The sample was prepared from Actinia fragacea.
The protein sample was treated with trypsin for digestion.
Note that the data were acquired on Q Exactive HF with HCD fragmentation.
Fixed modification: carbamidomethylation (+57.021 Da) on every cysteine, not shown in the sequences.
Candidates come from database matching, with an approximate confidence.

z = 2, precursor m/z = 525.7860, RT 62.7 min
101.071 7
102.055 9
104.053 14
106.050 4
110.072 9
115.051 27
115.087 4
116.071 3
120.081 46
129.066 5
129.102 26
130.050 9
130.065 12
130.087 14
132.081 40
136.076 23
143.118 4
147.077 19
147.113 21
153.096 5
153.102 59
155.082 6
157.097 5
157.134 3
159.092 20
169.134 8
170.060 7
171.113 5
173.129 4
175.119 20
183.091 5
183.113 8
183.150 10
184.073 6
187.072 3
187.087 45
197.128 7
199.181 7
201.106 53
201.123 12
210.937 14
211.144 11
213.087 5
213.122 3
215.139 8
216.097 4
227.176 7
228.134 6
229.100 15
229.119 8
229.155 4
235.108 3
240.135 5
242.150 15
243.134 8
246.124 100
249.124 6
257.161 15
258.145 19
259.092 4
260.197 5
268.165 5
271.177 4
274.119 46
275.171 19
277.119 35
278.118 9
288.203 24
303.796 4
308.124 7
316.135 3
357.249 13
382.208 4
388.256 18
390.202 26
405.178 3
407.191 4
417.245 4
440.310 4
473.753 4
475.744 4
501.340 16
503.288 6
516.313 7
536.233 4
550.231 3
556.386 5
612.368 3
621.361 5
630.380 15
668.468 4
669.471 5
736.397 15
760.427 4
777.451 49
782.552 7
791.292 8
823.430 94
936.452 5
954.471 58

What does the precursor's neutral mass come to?
Evaluating 2 × (m/z − 1.00728) gives 1049.557 Da.

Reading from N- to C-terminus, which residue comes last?
K, that is, lysine.

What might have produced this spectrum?
SWFEILQK
ID confidence: almost certain, 99%

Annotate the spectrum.
y1 147.113; y2 275.171; y3 388.256; y4 501.340; y5 630.380; y6 777.451; b2 274.119; b4 550.231; y1-18 129.102; y1-17 130.087; y2-18 257.161; y2-17 258.145; y5-18 612.368; y6-17 760.427; y7-17(2+) 473.753; a2 246.124; internal FEI 390.202; internal FEIL 503.288; imm Q 101.071; imm E 102.055; imm F 120.081; imm W 159.092

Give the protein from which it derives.
Asparagine synthetase [glutamine-hydrolyzing] (LOC116301825, A0A6P8IIX7, Actinia tenebrosa), residues 480 to 487.

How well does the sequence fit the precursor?
The m/z should be 525.7846 in theory, so the error is +2.7 ppm.